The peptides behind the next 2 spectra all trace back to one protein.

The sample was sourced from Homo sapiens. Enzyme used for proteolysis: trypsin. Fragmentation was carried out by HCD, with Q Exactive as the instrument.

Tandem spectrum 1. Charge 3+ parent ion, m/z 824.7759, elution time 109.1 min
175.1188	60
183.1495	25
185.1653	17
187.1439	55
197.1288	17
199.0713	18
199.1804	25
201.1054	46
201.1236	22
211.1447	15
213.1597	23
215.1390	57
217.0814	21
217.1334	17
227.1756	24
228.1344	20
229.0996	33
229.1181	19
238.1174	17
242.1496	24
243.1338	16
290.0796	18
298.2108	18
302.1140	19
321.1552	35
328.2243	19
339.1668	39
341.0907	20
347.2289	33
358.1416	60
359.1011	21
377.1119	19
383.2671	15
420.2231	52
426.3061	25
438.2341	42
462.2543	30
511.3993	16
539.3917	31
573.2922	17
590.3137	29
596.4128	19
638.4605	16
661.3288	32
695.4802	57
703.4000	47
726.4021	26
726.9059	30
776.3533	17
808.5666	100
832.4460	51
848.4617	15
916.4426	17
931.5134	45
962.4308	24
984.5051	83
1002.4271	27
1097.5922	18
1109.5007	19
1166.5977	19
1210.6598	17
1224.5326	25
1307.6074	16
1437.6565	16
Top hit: KALLIVGIPMEC[+57.0215]SEVEIQDTVK (prob. 99%)
Peak labels: 298.21 is int ALL, 347.23 is y3, 358.14 is int PME, 359.10 is int EC[+57.0215]S-H2O, 377.11 is int EC[+57.0215]S, 383.27 is int LIVG, 426.31 is b4, 462.25 is y4, 511.40 is a5, 539.39 is b5, 573.29 is y5-NH3, 590.31 is y5, 638.46 is b6, 695.48 is b7, 703.40 is y6, 808.57 is b8, 832.45 is y7, 931.51 is y8, 1307.61 is y11

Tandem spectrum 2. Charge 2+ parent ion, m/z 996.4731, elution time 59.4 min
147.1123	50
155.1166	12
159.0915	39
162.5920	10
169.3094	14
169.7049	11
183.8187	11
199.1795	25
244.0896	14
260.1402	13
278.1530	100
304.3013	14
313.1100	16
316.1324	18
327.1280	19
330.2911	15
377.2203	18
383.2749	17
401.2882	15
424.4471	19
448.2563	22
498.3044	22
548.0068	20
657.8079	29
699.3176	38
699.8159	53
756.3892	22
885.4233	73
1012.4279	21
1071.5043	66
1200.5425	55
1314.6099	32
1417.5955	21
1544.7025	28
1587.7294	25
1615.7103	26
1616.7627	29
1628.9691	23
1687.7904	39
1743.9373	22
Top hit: LIRDEEEWENTEAVMK (prob. 99%)
Peak labels: 147.11 is y1, 159.09 is immonium W, 199.18 is a2, 244.09 is int EN, 260.14 is y2-H2O, 278.15 is y2, 377.22 is y3, 383.27 is b3, 448.26 is y4, 498.30 is b4, 657.81 is b10²⁺, 699.32 is b11-H2O²⁺, 699.82 is b11-NH3²⁺, 756.39 is b6, 885.42 is b7, 1071.50 is b8, 1200.54 is b9, 1314.61 is b10, 1544.70 is b12, 1587.73 is a13, 1615.71 is b13

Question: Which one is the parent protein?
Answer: Paraneoplastic antigen-like protein 5 (PNMA5, Q96PV4).

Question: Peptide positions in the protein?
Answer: KALLIVGIPMECSEVEIQDTVK (19-40), LIRDEEEWENTEAVMK (324-339).

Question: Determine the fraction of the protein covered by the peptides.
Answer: Out of 448 residues, 38; that is 8%.